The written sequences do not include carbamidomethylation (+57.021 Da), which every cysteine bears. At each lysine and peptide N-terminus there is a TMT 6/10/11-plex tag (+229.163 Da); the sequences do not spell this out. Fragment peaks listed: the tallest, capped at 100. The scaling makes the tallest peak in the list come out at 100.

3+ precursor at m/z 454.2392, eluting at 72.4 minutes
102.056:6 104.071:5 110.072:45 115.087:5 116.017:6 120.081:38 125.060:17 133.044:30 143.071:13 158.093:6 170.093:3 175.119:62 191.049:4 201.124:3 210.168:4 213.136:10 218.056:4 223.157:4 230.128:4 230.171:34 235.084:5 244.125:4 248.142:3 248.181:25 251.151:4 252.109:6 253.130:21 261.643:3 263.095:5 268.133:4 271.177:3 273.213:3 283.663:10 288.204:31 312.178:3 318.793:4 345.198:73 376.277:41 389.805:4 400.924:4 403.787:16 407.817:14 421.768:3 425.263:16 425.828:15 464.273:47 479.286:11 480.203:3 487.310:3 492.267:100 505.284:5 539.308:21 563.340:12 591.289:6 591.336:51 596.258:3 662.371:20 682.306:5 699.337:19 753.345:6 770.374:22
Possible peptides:
#1 DFVACNHLR: almost certain
Modifications: only the fixed ones
Elemental formula: C56[13C]4H94N17[15N]O16S
Monoisotopic mass: 1359.6920 Da
Organism: Mus musculus
Precursor neutral mass: 1359.696 Da
Assigned peaks: 110.072 -> imm. H | 120.081 -> imm. F | 133.044 -> imm. C(cam) | 158.093 -> y1-NH3 | 175.119 -> y1 | 213.136 -> y3(2+) | 223.157 -> HL-CO internal | 230.171 -> tag ion | 251.151 -> HL internal | 252.109 -> NH internal | 261.643 -> y4-NH3(2+) | 271.177 -> y2-NH3 | 288.204 -> y2 | 345.198 -> b1 | 425.263 -> y3 | 464.273 -> a2 | 492.267 -> b2 | 539.308 -> y4 | 563.340 -> a3 | 591.336 -> b3 | 662.371 -> b4 | 682.306 -> y5-NH3 | 699.337 -> y5 | 753.345 -> y6-NH3 | 770.374 -> y6

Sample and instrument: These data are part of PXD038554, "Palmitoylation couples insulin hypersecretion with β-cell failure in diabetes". Taxon: Mus musculus. Conditions of this sample: material: pancreatic islets; extract: acyl-RAC palmitoylated protein enrichment. The sample was digested using trypsin. The mass spectrometer used for acquisition was Q Exactive HF.